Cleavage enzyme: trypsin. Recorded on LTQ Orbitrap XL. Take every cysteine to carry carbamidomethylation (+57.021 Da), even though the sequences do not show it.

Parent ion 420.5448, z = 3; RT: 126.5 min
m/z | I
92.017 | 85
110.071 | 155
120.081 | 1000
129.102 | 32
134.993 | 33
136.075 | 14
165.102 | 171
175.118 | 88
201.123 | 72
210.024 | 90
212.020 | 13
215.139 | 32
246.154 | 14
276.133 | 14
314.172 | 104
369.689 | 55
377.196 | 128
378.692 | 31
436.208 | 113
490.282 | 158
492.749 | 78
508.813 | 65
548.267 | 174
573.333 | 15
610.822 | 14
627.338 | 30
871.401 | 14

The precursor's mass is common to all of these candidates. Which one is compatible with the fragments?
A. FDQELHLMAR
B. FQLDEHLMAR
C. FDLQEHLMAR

Option B, FQLDEHLMAR.

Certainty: 99%
Fragment assignments: y1 175.118 | y2 246.154 | y3 377.196 | y4 490.282 | y5 627.338 | y5(2+) 314.172 | y6(2+) 378.692 | y7 871.401 | y7(2+) 436.208 | y8(2+) 492.749 | b2 276.133 | y6-H2O(2+) 369.689 | y9-NH3(2+) 548.267 | immonium H 110.071 | immonium F 120.081